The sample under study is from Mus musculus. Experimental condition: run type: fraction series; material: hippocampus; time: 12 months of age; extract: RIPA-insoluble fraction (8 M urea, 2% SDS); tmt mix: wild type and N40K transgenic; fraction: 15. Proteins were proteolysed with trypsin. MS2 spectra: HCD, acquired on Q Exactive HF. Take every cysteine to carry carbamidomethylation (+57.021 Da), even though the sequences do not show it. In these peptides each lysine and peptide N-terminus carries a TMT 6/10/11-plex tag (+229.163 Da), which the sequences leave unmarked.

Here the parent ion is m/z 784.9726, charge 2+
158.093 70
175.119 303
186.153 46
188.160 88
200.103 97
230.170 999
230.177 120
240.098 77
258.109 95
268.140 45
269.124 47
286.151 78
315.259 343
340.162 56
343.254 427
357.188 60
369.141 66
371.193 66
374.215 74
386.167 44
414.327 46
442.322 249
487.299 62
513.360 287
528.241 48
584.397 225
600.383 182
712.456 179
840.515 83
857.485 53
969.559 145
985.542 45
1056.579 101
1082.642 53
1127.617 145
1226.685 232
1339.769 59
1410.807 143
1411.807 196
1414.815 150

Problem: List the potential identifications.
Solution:
- IVAAQQELLAQR 0.99

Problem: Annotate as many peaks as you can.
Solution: 158.09 -> y1-NH3; 175.12 -> y1; 200.10 -> internal-AQ; 230.17 -> cleaved tag; 240.10 -> internal-QE-H2O; 258.11 -> internal-QE; 286.15 -> y2-NH3; 315.26 -> a1; 343.25 -> b1; 357.19 -> y3-NH3; 371.19 -> internal-QEL; 374.22 -> y3; 386.17 -> internal-QQE; 414.33 -> a2; 442.32 -> b2; 487.30 -> y4; 513.36 -> b3; 584.40 -> b4; 600.38 -> y5; 712.46 -> b5; 840.52 -> b6; 857.49 -> y7; 969.56 -> b7; 985.54 -> y8; 1056.58 -> y9; 1082.64 -> b8; 1127.62 -> y10; 1226.69 -> y11

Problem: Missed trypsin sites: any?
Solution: Zero.

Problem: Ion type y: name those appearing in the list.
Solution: y1, y3, y4, y5, y7, y8, y9, y10 and y11.

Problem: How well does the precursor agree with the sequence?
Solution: The m/z should be 784.9697 in theory, so the error is +3.7 ppm.